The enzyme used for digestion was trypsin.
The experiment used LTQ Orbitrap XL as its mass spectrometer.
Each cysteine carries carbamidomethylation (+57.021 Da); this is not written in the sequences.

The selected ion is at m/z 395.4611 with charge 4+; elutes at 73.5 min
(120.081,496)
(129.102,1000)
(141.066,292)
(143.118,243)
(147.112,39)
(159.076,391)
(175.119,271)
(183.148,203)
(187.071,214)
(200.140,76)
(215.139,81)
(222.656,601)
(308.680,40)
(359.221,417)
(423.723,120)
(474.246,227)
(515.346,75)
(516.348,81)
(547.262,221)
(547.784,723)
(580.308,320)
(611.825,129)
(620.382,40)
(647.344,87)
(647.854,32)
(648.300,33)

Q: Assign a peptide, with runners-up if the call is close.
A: GEVAKFTTEGDLRR
Probability correct: 99%
Other contenders: none close

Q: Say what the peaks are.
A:
ion	m/z
F immonium	120.08
a2	159.08
y1	175.12
b2	187.07
int(AK)	200.14
y3++	222.66
y5++	308.68
y7++	423.72
y8++	474.25
y9++	547.78
y10++	611.83
y11++	647.34

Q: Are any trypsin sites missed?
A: 2, after K5 and R13.

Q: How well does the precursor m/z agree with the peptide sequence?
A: The m/z should be 395.4613 in theory, so the error is -0.6 ppm.

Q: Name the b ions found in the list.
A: b2.